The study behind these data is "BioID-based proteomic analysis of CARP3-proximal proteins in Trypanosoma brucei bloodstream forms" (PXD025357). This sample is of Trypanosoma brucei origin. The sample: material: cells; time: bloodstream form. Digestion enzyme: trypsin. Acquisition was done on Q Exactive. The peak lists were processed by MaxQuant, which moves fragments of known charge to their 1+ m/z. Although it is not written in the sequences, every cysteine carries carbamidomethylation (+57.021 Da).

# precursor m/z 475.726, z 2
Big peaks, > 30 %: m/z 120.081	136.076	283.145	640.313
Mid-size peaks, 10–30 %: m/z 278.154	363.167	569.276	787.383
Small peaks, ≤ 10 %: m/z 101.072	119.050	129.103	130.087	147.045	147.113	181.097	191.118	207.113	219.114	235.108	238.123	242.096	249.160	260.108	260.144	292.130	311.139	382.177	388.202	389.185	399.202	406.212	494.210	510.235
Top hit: YFAYQMK
Probability: 0.99
Other candidates: nothing close
Mods: none; Formula: C46H63N9O11S; Calculated monoisotopic mass: 949.4368 Da; Share of listed intensity explained: 96%; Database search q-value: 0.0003; Source protein: Glyceraldehyde-3-phosphate dehydrogenase, glycosomal (P22512); Species: Trypanosoma brucei; Order not shown by the fragments: none
Explained peaks: 101.072 [imm. Q], 120.081 [imm. F], 129.103 [y1-H2O], 130.087 [y1-NH3], 136.076 [imm. Y], 147.113 [y1], 191.118 [int(FA-CO)], 207.113 [int(AY-CO)], 219.114 [int(FA)], 235.108 [int(AY)], 260.108 [int(QM)], 260.144 [y2-H2O], 278.154 [y2], 283.145 [a2], 292.130 [int(YQ)], 311.139 [b2], 363.167 [int(AYQ)], 382.177 [b3], 388.202 [y3-H2O], 389.185 [y3-NH3], 406.212 [y3], 494.210 [int(AYQM)], 510.235 [int(FAYQ)], 569.276 [y4], 640.313 [y5], 787.383 [y6]